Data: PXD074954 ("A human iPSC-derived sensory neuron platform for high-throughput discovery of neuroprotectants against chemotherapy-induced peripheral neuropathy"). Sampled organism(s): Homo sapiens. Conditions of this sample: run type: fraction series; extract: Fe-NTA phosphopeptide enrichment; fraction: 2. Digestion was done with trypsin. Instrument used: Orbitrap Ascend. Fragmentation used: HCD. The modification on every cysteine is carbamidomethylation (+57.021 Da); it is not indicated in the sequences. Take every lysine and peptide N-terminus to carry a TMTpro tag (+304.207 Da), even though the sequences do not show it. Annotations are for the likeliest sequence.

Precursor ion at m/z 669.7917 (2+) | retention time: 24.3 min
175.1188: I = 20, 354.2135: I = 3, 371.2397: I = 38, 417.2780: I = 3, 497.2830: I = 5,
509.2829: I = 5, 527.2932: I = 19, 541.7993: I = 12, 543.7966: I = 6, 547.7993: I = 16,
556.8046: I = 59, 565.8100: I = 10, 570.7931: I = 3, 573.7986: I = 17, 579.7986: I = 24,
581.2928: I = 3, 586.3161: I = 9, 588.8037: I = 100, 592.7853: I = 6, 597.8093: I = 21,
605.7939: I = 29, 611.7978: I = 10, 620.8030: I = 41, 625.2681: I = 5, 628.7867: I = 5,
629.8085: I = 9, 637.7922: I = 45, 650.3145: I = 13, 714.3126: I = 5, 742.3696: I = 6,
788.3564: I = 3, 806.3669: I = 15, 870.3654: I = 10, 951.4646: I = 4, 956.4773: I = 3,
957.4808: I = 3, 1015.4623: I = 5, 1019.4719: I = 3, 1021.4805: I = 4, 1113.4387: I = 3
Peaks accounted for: 637.7922 (precursor-CH4SO(2+)), 620.8030 (precursor-H3PO4(2+)), 371.2397 (y3), 175.1188 (y1), 527.2932 (y5-H3PO4), 650.3145 (b3-CH4SO), 870.3654 (b5-H3PO4), 625.2681 (y5), 714.3126 (b3), 354.2135 (y3-NH3)
Best hit: M[Oxidation]M[Oxidation]DSS[Phospho]PVR 80% / M[Oxidation]M[Oxidation]DS[Phospho]SPVR 5%
Localization is not certain.
From protein: Tyrosine-protein phosphatase non-receptor type 21 (PTPN21, Q16825); Location: 771-778; Species: Homo sapiens; Observed mass: 1337.569 Da